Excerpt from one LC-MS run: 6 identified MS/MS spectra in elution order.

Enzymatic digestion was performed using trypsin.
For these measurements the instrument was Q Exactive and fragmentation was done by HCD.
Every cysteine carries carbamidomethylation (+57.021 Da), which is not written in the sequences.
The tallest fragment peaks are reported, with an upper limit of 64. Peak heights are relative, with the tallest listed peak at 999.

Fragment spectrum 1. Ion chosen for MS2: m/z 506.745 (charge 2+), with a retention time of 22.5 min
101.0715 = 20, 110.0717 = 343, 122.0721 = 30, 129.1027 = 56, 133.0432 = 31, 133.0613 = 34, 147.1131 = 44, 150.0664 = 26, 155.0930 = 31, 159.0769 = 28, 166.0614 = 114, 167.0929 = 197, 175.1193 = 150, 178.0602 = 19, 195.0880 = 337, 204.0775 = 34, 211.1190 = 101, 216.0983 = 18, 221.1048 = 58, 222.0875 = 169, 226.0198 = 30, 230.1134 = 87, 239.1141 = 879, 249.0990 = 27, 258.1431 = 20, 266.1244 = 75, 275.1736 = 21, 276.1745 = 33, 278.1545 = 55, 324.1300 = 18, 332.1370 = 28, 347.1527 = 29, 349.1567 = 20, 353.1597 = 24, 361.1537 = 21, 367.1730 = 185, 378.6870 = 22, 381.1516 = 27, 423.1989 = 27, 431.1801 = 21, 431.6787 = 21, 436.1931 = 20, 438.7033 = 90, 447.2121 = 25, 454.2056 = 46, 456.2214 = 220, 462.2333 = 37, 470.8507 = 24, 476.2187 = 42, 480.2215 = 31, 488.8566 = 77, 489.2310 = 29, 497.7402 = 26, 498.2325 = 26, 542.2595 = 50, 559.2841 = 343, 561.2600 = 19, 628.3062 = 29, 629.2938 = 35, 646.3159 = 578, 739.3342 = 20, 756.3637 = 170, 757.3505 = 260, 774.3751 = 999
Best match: THQSPGTER
Est. probability: 99%
Peaks accounted for:
101.0715 = 20 <immonium Q>, 110.0717 = 343 <immonium H>, 122.0721 = 30 <unassigned>, 129.1027 = 56 <unassigned>, 133.0432 = 31 <unassigned>, 133.0613 = 34 <unassigned>, 147.1131 = 44 <unassigned>, 150.0664 = 26 <unassigned>, 155.0930 = 31 <unassigned>, 159.0769 = 28 <GT internal>, 166.0614 = 114 <unassigned>, 167.0929 = 197 <unassigned>, 175.1193 = 150 <y1>, 178.0602 = 19 <unassigned>, 195.0880 = 337 <unassigned>, 204.0775 = 34 <unassigned>, 211.1190 = 101 <a2>, 216.0983 = 18 <QS internal>, 221.1048 = 58 <b2-18>, 222.0875 = 169 <unassigned>, 226.0198 = 30 <unassigned>, 230.1134 = 87 <unassigned>, 239.1141 = 879 <b2>, 249.0990 = 27 <unassigned>, 258.1431 = 20 <unassigned>, 266.1244 = 75 <HQ internal>, 275.1736 = 21 <unassigned>, 276.1745 = 33 <unassigned>, 278.1545 = 55 <unassigned>, 324.1300 = 18 <unassigned>, 332.1370 = 28 <unassigned>, 347.1527 = 29 <unassigned>, 349.1567 = 20 <unassigned>, 353.1597 = 24 <HQS internal>, 361.1537 = 21 <unassigned>, 367.1730 = 185 <b3>, 378.6870 = 22 <y7-18^2>, 381.1516 = 27 <unassigned>, 423.1989 = 27 <unassigned>, 431.1801 = 21 <unassigned>, 431.6787 = 21 <unassigned>, 436.1931 = 20 <b4-18>, 438.7033 = 90 <unassigned>, 447.2121 = 25 <y8-18^2>, 454.2056 = 46 <b4>, 456.2214 = 220 <y8^2>, 462.2333 = 37 <y4>, 470.8507 = 24 <unassigned>, 476.2187 = 42 <unassigned>, 480.2215 = 31 <unassigned>, 488.8566 = 77 <unassigned>, 489.2310 = 29 <unassigned>, 497.7402 = 26 <precursor-18^2>, 498.2325 = 26 <precursor-17^2>, 542.2595 = 50 <y5-17>, 559.2841 = 343 <y5>, 561.2600 = 19 <unassigned>, 628.3062 = 29 <y6-18>, 629.2938 = 35 <y6-17>, 646.3159 = 578 <y6>, 739.3342 = 20 <unassigned>, 756.3637 = 170 <y7-18>, 757.3505 = 260 <y7-17>, 774.3751 = 999 <y7>

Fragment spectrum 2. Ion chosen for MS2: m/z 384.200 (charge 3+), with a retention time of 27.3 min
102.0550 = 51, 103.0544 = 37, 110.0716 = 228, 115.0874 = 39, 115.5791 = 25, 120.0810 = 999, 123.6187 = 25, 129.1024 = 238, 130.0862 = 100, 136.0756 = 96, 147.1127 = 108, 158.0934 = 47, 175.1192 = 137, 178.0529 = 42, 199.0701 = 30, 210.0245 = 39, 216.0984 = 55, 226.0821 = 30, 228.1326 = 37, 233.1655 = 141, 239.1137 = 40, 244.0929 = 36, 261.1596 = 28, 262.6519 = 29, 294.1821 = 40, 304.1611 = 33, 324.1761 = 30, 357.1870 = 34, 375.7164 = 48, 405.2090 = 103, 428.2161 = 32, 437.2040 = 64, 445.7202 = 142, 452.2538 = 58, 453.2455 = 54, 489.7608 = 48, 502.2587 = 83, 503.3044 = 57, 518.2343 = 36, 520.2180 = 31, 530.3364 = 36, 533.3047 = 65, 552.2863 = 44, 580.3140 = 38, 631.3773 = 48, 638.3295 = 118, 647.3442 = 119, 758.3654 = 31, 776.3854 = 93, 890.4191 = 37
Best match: FLNENKTER
Est. probability: 99%
Peaks accounted for:
102.0550 = 51 <immonium E>, 103.0544 = 37 <unassigned>, 110.0716 = 228 <unassigned>, 115.0874 = 39 <unassigned>, 115.5791 = 25 <unassigned>, 120.0810 = 999 <immonium F>, 123.6187 = 25 <unassigned>, 129.1024 = 238 <unassigned>, 130.0862 = 100 <unassigned>, 136.0756 = 96 <unassigned>, 147.1127 = 108 <unassigned>, 158.0934 = 47 <y1-17>, 175.1192 = 137 <y1>, 178.0529 = 42 <unassigned>, 199.0701 = 30 <unassigned>, 210.0245 = 39 <unassigned>, 216.0984 = 55 <NE-28 internal>, 226.0821 = 30 <NE-18 internal>, 228.1326 = 37 <LN internal>, 233.1655 = 141 <a2>, 239.1137 = 40 <unassigned>, 244.0929 = 36 <NE internal>, 261.1596 = 28 <b2>, 262.6519 = 29 <unassigned>, 294.1821 = 40 <unassigned>, 304.1611 = 33 <y2>, 324.1761 = 30 <y5^2>, 357.1870 = 34 <b3-18>, 375.7164 = 48 <unassigned>, 405.2090 = 103 <y3>, 428.2161 = 32 <unassigned>, 437.2040 = 64 <y7-17^2>, 445.7202 = 142 <y7^2>, 452.2538 = 58 <unassigned>, 453.2455 = 54 <unassigned>, 489.7608 = 48 <unassigned>, 502.2587 = 83 <y8^2>, 503.3044 = 57 <unassigned>, 518.2343 = 36 <unassigned>, 520.2180 = 31 <unassigned>, 530.3364 = 36 <unassigned>, 533.3047 = 65 <y4>, 552.2863 = 44 <unassigned>, 580.3140 = 38 <unassigned>, 631.3773 = 48 <unassigned>, 638.3295 = 118 <unassigned>, 647.3442 = 119 <y5>, 758.3654 = 31 <unassigned>, 776.3854 = 93 <y6>, 890.4191 = 37 <y7>

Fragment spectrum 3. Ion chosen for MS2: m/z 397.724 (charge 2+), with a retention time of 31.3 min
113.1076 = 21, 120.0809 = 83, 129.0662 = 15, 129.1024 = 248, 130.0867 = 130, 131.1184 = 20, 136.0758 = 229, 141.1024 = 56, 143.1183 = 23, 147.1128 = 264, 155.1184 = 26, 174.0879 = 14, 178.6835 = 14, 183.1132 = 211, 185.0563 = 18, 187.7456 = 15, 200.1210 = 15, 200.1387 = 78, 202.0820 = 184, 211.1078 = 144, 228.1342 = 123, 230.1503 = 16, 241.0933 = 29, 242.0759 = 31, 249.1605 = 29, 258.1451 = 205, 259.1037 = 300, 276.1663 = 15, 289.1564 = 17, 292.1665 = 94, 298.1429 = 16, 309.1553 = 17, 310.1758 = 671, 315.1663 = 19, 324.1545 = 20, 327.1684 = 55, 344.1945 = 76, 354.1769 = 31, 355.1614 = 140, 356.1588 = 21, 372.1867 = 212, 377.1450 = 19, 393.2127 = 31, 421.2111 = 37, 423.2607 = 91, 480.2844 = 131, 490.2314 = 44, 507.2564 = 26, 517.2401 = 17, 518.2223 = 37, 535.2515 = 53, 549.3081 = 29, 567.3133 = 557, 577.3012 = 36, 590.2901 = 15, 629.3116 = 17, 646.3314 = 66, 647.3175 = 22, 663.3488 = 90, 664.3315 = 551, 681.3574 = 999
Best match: INSGLYK
Est. probability: 99%
Peaks accounted for:
113.1076 = 21 <unassigned>, 120.0809 = 83 <unassigned>, 129.0662 = 15 <unassigned>, 129.1024 = 248 <y1-18>, 130.0867 = 130 <y1-17>, 131.1184 = 20 <unassigned>, 136.0758 = 229 <immonium Y>, 141.1024 = 56 <unassigned>, 143.1183 = 23 <unassigned>, 147.1128 = 264 <y1>, 155.1184 = 26 <unassigned>, 174.0879 = 14 <NS-28 internal>, 178.6835 = 14 <unassigned>, 183.1132 = 211 <unassigned>, 185.0563 = 18 <unassigned>, 187.7456 = 15 <unassigned>, 200.1210 = 15 <unassigned>, 200.1387 = 78 <a2>, 202.0820 = 184 <NS internal>, 211.1078 = 144 <b2-17>, 228.1342 = 123 <b2>, 230.1503 = 16 <unassigned>, 241.0933 = 29 <NSG-18 internal>, 242.0759 = 31 <unassigned>, 249.1605 = 29 <unassigned>, 258.1451 = 205 <SGL internal>, 259.1037 = 300 <NSG internal>, 276.1663 = 15 <unassigned>, 289.1564 = 17 <unassigned>, 292.1665 = 94 <y2-18>, 298.1429 = 16 <b3-17>, 309.1553 = 17 <unassigned>, 310.1758 = 671 <y2>, 315.1663 = 19 <b3>, 324.1545 = 20 <unassigned>, 327.1684 = 55 <unassigned>, 344.1945 = 76 <a4>, 354.1769 = 31 <b4-18>, 355.1614 = 140 <b4-17>, 356.1588 = 21 <unassigned>, 372.1867 = 212 <b4>, 377.1450 = 19 <unassigned>, 393.2127 = 31 <unassigned>, 421.2111 = 37 <SGLY internal>, 423.2607 = 91 <y3>, 480.2844 = 131 <y4>, 490.2314 = 44 <unassigned>, 507.2564 = 26 <unassigned>, 517.2401 = 17 <unassigned>, 518.2223 = 37 <unassigned>, 535.2515 = 53 <unassigned>, 549.3081 = 29 <y5-18>, 567.3133 = 557 <y5>, 577.3012 = 36 <unassigned>, 590.2901 = 15 <unassigned>, 629.3116 = 17 <unassigned>, 646.3314 = 66 <unassigned>, 647.3175 = 22 <unassigned>, 663.3488 = 90 <y6-18>, 664.3315 = 551 <y6-17>, 681.3574 = 999 <y6>

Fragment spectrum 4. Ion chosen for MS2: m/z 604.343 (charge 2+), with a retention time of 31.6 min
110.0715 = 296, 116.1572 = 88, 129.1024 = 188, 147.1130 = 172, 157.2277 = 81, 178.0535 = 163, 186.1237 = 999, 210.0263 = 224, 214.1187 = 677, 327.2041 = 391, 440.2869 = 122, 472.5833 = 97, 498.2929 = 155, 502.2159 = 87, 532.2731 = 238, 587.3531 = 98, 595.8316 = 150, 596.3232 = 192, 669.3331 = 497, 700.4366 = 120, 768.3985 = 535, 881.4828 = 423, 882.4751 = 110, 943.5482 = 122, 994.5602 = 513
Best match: NVLLVHGEAQK
Est. probability: 99%
Peaks accounted for:
110.0715 = 296 <immonium H>, 116.1572 = 88 <unassigned>, 129.1024 = 188 <y1-18>, 147.1130 = 172 <y1>, 157.2277 = 81 <unassigned>, 178.0535 = 163 <unassigned>, 186.1237 = 999 <a2>, 210.0263 = 224 <unassigned>, 214.1187 = 677 <b2>, 327.2041 = 391 <b3>, 440.2869 = 122 <b4>, 472.5833 = 97 <unassigned>, 498.2929 = 155 <unassigned>, 502.2159 = 87 <unassigned>, 532.2731 = 238 <y5>, 587.3531 = 98 <unassigned>, 595.8316 = 150 <precursor-17^2>, 596.3232 = 192 <unassigned>, 669.3331 = 497 <y6>, 700.4366 = 120 <unassigned>, 768.3985 = 535 <y7>, 881.4828 = 423 <y8>, 882.4751 = 110 <unassigned>, 943.5482 = 122 <unassigned>, 994.5602 = 513 <y9>

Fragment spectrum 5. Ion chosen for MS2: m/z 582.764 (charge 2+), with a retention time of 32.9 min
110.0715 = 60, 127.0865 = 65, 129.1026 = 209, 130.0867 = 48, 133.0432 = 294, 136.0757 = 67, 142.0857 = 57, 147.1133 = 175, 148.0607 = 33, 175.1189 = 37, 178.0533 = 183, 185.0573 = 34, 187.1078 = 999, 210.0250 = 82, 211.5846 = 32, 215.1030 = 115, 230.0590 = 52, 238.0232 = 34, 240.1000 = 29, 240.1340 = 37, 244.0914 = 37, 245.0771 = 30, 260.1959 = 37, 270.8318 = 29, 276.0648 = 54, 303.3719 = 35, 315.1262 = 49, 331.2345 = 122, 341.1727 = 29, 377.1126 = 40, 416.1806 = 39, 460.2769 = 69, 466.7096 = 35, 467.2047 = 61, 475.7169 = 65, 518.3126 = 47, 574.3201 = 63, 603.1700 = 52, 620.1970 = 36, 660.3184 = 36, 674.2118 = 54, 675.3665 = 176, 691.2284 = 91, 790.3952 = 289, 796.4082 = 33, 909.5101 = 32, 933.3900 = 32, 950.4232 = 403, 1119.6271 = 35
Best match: DVCDTNEALK
Est. probability: 99%
Peaks accounted for:
110.0715 = 60 <unassigned>, 127.0865 = 65 <unassigned>, 129.1026 = 209 <y1-18>, 130.0867 = 48 <y1-17>, 133.0432 = 294 <immonium C(cam)>, 136.0757 = 67 <unassigned>, 142.0857 = 57 <unassigned>, 147.1133 = 175 <y1>, 148.0607 = 33 <unassigned>, 175.1189 = 37 <unassigned>, 178.0533 = 183 <unassigned>, 185.0573 = 34 <unassigned>, 187.1078 = 999 <a2>, 210.0250 = 82 <unassigned>, 211.5846 = 32 <unassigned>, 215.1030 = 115 <b2>, 230.0590 = 52 <unassigned>, 238.0232 = 34 <unassigned>, 240.1000 = 29 <unassigned>, 240.1340 = 37 <unassigned>, 244.0914 = 37 <NE internal>, 245.0771 = 30 <unassigned>, 260.1959 = 37 <y2>, 270.8318 = 29 <unassigned>, 276.0648 = 54 <CD internal>, 303.3719 = 35 <unassigned>, 315.1262 = 49 <unassigned>, 331.2345 = 122 <y3>, 341.1727 = 29 <unassigned>, 377.1126 = 40 <CDT internal>, 416.1806 = 39 <TNEA internal>, 460.2769 = 69 <y4>, 466.7096 = 35 <y8-18^2>, 467.2047 = 61 <y8-17^2>, 475.7169 = 65 <y8^2>, 518.3126 = 47 <unassigned>, 574.3201 = 63 <y5>, 603.1700 = 52 <unassigned>, 620.1970 = 36 <unassigned>, 660.3184 = 36 <unassigned>, 674.2118 = 54 <unassigned>, 675.3665 = 176 <y6>, 691.2284 = 91 <unassigned>, 790.3952 = 289 <y7>, 796.4082 = 33 <unassigned>, 909.5101 = 32 <unassigned>, 933.3900 = 32 <unassigned>, 950.4232 = 403 <y8>, 1119.6271 = 35 <unassigned>

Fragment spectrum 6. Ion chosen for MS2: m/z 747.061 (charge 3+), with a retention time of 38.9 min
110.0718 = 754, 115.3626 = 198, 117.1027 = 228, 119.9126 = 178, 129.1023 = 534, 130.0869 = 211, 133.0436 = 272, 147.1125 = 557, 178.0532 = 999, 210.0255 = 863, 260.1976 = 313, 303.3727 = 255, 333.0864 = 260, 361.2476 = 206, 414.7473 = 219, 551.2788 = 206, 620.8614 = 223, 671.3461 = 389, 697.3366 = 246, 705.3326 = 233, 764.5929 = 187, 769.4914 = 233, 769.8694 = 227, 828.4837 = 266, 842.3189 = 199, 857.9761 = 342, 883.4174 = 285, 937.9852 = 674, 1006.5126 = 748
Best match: VQHCFNRPITSAPGAELTLK
Est. probability: 90%
Peaks accounted for:
110.0718 = 754 <immonium H>, 115.3626 = 198 <unassigned>, 117.1027 = 228 <unassigned>, 119.9126 = 178 <unassigned>, 129.1023 = 534 <y1-18>, 130.0869 = 211 <y1-17>, 133.0436 = 272 <immonium C(cam)>, 147.1125 = 557 <y1>, 178.0532 = 999 <unassigned>, 210.0255 = 863 <unassigned>, 260.1976 = 313 <y2>, 303.3727 = 255 <unassigned>, 333.0864 = 260 <unassigned>, 361.2476 = 206 <y3>, 414.7473 = 219 <y8^2>, 551.2788 = 206 <unassigned>, 620.8614 = 223 <unassigned>, 671.3461 = 389 <y18^3>, 697.3366 = 246 <b12-18^2>, 705.3326 = 233 <unassigned>, 764.5929 = 187 <unassigned>, 769.4914 = 233 <unassigned>, 769.8694 = 227 <unassigned>, 828.4837 = 266 <y8>, 842.3189 = 199 <unassigned>, 857.9761 = 342 <y16^2>, 883.4174 = 285 <b16^2>, 937.9852 = 674 <y17^2>, 1006.5126 = 748 <y18^2>